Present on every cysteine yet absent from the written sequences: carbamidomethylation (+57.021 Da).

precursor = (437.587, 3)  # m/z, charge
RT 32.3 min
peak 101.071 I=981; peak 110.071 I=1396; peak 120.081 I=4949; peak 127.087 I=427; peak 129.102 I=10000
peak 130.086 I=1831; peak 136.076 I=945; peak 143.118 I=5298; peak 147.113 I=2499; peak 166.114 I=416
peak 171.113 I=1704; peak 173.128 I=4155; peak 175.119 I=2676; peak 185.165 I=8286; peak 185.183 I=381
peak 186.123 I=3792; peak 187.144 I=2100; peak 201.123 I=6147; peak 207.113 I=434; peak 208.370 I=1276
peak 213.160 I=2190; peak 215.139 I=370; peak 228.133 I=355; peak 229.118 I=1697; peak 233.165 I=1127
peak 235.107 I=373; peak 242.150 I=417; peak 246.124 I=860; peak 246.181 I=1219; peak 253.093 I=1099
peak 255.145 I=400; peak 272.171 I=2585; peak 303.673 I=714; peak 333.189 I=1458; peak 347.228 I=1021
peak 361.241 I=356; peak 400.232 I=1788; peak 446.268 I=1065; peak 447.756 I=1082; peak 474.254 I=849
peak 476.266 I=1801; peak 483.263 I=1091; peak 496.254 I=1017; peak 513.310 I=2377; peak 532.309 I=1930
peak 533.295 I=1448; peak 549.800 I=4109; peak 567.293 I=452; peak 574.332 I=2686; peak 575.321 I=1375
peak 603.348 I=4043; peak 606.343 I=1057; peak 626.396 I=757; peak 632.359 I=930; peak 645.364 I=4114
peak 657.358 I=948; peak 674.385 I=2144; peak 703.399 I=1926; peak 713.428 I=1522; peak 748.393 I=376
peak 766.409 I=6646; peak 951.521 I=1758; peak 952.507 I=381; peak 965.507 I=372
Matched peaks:
y1 +K 147.113
y2 +V 246.181
y3 +T 347.228
y5 +GQ 532.309
y6 +A 603.348
y7 +Y 766.409
y8^2 +K 447.756
y9 +G 951.521
y9^2 476.266
y10^2 +F 549.800
y11^2 +L 606.343
b2 +VL 213.160
b10^2 533.295
y1-18 129.102
y1-17 130.086
y7-18 748.393
b9-17^2 474.254
a2 185.165
internal FGK 333.189
internal FGKY 496.254
imm. Q 101.071
imm. F 120.081
imm. Y 136.076
Rank 1: VLFGKYAGQTVK
ID confidence: 99%
Other candidates: none
Chemical formula: C62H99N15O16
Theoretical neutral mass: 1309.7394 Da
Intensity explained: 49%
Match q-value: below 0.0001
Measured neutral mass: 1309.739 Da
Order taken from the database: G8-Q9

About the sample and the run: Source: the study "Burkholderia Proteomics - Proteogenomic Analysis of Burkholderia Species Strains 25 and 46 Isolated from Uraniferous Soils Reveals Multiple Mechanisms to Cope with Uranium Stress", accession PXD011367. The sample was sourced from Burkholderia sp. H5.7(2011). Conditions of this sample: strain: SRS-46; genome: SAMN08567954; material: cells; treatment: uranyl nitrate; dose: 1000 µM uranium; time: 1 day; medium: 4 M medium with 0.04% yeast extract. Peptides were produced with trypsin as the protease. Instrument: Q Exactive.